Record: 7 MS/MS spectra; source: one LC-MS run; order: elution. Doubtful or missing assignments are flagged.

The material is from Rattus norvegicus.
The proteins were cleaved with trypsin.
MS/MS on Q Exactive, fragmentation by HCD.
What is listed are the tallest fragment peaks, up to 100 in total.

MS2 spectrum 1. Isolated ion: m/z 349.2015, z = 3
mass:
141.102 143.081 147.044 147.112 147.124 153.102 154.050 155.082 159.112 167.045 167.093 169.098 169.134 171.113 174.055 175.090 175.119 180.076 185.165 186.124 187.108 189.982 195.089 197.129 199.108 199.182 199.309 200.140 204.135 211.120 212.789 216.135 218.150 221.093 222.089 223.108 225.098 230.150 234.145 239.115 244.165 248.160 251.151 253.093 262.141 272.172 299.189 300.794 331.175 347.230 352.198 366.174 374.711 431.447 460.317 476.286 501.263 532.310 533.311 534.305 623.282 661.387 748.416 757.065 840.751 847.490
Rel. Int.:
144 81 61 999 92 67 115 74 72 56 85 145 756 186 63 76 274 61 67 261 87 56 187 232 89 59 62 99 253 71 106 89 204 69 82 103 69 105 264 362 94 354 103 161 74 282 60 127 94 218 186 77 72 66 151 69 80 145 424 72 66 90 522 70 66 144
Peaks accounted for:
- y_1, 147.112
- a_2, 171.113
- b_2, 199.108
- y_2-H2O, 230.150
- y_2, 248.160
- y_3, 347.230
- y_6(2+), 374.711
- int VSEK[+57.0215], 501.263
- y_5, 661.387
- y_6, 748.416
- y_7, 847.490
Putative IDs:
1. TPVSEK[+57.0215]VTK (confidence 65%)
2. TPVSE[+57.0215]KVTK (confidence 10%)

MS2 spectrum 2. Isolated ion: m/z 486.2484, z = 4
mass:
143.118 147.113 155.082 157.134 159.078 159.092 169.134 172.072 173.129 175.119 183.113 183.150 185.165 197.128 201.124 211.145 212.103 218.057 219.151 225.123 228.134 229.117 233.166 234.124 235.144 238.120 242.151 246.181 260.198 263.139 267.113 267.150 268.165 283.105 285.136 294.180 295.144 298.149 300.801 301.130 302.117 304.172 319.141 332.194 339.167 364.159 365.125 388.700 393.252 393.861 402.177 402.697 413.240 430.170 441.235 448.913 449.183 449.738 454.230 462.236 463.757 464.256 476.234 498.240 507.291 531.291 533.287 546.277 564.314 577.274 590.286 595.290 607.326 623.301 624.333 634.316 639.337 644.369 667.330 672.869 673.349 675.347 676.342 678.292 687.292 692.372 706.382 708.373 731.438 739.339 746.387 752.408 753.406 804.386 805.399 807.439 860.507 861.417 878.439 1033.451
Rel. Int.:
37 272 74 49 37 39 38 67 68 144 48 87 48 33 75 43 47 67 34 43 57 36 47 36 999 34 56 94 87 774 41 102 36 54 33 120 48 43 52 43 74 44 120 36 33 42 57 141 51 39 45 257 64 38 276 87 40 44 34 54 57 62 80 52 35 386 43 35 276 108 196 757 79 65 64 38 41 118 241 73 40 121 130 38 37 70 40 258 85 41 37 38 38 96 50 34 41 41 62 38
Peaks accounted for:
- y_1, 147.113
- y_3(2+), 197.128
- y_2, 246.181
- int GNF, 319.141
- int HPE, 364.159
- y_3, 393.252
- b_9(3+), 393.861
- b_6(2+), 402.697
- a_3, 413.240
- b_3, 441.235
- b_7(2+), 476.234
- y_4, 507.291
- y_5, 564.314
- b_9(2+), 590.286
- a_5, 639.337
- b_5, 667.330
- y_6-NH3, 675.347
- y_6, 692.372
- int PEHFLD, 739.339
- y_7-NH3, 746.387
- b_6, 804.386
- y_8-NH3, 861.417
- y_8, 878.439
Putative IDs:
1. RFHPEHFLDAQGNFVK (confidence 99%)

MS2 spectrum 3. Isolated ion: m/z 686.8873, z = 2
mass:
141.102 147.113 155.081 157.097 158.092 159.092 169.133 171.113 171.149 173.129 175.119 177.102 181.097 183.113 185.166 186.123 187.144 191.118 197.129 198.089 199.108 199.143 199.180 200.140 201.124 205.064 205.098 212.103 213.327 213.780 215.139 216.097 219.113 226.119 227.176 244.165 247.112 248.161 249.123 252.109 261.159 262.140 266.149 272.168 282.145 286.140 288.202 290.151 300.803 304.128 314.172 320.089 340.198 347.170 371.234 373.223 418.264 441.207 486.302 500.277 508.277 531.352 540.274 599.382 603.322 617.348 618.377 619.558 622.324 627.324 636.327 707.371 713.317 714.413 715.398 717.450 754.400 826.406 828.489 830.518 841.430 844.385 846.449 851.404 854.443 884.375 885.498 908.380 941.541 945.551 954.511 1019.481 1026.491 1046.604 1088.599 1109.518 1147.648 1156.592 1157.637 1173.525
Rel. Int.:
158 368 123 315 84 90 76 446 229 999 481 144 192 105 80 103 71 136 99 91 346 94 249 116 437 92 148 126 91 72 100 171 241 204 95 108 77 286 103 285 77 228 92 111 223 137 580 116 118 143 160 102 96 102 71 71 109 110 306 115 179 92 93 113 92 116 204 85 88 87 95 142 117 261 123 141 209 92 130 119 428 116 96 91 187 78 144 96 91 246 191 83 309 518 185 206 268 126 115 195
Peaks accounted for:
- y_1, 147.113
- b_3, 226.119
- y_2, 248.161
- y_4, 418.264
- y_5, 531.352
- y_6, 618.377
- y_7, 717.450
- y_9, 945.551
- y_10, 1046.604
- y_11, 1147.648
Putative IDs:
1. GAPTTS[+27.9949]LVSIAVTK (confidence 40%)

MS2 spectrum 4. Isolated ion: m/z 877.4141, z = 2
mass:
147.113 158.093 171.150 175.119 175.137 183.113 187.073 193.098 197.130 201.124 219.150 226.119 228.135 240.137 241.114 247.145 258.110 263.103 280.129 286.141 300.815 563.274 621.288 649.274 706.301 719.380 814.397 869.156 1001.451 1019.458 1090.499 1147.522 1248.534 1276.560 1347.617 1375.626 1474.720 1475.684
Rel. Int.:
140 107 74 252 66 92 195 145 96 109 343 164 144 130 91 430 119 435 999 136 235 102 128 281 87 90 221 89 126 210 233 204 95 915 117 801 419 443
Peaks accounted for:
- int GE, 187.073
- a_2, 193.098
- int VF-CO, 219.150
- int VAG, 228.135
- int VF, 247.145
- int AGE, 258.110
- y_2-NH3, 263.103
- y_2, 280.129
- int GEV, 286.141
- b_6, 649.274
- b_10-H2O, 1001.451
- b_10, 1019.458
- b_11, 1090.499
- b_12, 1147.522
- b_13, 1276.560
- b_14, 1375.626
Putative IDs:
1. GYSFGHPSSVAGEVVFN (confidence 90%)

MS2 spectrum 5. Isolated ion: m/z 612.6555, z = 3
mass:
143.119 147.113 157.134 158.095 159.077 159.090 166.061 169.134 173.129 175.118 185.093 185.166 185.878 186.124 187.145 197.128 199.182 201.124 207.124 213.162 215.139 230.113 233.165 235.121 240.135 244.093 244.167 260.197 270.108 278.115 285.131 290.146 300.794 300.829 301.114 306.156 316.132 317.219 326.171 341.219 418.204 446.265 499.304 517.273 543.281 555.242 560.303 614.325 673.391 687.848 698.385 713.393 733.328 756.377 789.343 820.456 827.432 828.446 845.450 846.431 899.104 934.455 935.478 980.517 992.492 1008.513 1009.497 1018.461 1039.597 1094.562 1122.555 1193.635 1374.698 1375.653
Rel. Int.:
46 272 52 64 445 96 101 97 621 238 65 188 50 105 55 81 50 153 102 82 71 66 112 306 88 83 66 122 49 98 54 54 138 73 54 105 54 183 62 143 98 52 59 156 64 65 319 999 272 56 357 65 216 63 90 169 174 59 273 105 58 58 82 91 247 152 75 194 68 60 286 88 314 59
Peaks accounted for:
- y_1, 175.118
- y_2, 290.146
- y_3, 418.204
- y_4, 517.273
- y_5, 614.325
- b_6, 698.385
- y_6, 713.393
- y_7, 827.432
- b_7, 845.450
- a_8, 980.517
- b_8, 1008.513
- a_9, 1094.562
- b_9, 1122.555
Putative IDs:
1. VRDVLDFYNVPVQDR with an M+1 precursor (confidence 99%)

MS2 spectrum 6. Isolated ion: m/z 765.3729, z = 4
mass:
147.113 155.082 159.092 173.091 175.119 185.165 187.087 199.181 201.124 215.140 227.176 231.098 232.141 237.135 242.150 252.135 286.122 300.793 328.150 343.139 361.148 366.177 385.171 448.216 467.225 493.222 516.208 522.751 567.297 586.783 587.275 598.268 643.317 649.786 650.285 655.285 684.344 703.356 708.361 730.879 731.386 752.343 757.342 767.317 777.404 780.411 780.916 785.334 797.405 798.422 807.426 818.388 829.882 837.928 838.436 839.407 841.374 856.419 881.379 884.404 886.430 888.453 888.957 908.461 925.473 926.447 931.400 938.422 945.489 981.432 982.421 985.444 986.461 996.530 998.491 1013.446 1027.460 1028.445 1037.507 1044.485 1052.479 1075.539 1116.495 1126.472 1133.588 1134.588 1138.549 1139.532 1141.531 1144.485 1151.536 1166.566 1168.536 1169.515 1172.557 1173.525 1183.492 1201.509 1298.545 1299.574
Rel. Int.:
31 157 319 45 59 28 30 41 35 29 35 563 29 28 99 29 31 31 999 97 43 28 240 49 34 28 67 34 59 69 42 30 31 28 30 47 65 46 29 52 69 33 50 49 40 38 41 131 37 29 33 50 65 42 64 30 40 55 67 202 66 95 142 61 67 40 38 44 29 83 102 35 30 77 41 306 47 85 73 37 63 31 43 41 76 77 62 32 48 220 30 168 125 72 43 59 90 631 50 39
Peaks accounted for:
- imm W, 159.092
- y_1, 175.119
- b_8(2+), 522.751
- b_9(2+), 586.783
- b_4, 587.275
- b_10(2+), 643.317
- y_6-NH3, 703.356
- y_7, 777.404
- b_6-NH3, 785.334
- y_15(2+), 829.882
- y_23(3+), 856.419
- y_16(2+), 886.430
- y_8, 908.461
- b_7, 931.400
- y_18-NH3(2+), 998.491
- b_8-NH3, 1027.460
- y_9, 1037.507
- b_8, 1044.485
- y_10, 1138.549
- b_9, 1172.557
Putative IDs:
1. WM[+15.9949]RPSQELQIIGTYAQTEMGHGTHLR with an M+2 precursor (confidence 65%)
2. W[+15.9949]MRPSQELQIIGTYAQTEMGHGTHLR with an M+2 precursor (confidence 5%)
3. WM[+15.9949]RPSQELQ[+0.9840]IIGTYAQTEMGHGTHLR with an M+1 precursor (confidence 5%)
4. WMRP[+15.9949]SQELQIIGTYAQTEMGHGTHLR with an M+2 precursor (confidence 5%)

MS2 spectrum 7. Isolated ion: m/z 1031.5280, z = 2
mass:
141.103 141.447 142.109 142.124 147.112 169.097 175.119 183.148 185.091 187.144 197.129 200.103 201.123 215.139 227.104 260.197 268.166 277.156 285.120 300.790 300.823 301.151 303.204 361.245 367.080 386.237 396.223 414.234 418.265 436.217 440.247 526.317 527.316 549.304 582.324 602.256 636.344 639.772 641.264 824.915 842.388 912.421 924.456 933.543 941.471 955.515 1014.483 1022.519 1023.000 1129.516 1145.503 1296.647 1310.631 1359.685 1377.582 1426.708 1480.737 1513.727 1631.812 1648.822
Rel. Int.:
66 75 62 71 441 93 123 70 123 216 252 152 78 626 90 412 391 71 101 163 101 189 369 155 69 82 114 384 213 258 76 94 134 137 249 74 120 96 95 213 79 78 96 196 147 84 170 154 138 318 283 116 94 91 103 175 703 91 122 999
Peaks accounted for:
- int PA-CO, 141.103
- y_1, 147.112
- int PA, 169.097
- int PS, 185.091
- a_2, 187.144
- b_2-H2O, 197.129
- int AQ, 200.103
- int LS, 201.123
- b_2, 215.139
- y_2, 260.197
- b_3-H2O, 268.166
- int TAQ, 301.151
- y_3, 361.245
- a_4, 386.237
- b_4-H2O, 396.223
- b_4, 414.234
- y_4, 418.265
- y_5, 549.304
- b_6, 582.324
- y_6, 636.344
- y_16(2+), 824.915
- y_18(2+), 924.456
- y_9, 933.543
- b_10, 1014.483
- p-H2O(2+), 1022.519
- p-NH3(2+), 1023.000
- b_11, 1129.516
- y_12, 1296.647
- b_14, 1426.708
- y_14, 1480.737
- b_15, 1513.727
- y_16-NH3, 1631.812
- y_16, 1648.822
Putative IDs:
1. LTAQPAPSPEDLALSMGTIK + a sodium ion in place of a proton (+21.982 Da) (site open) (confidence 90%)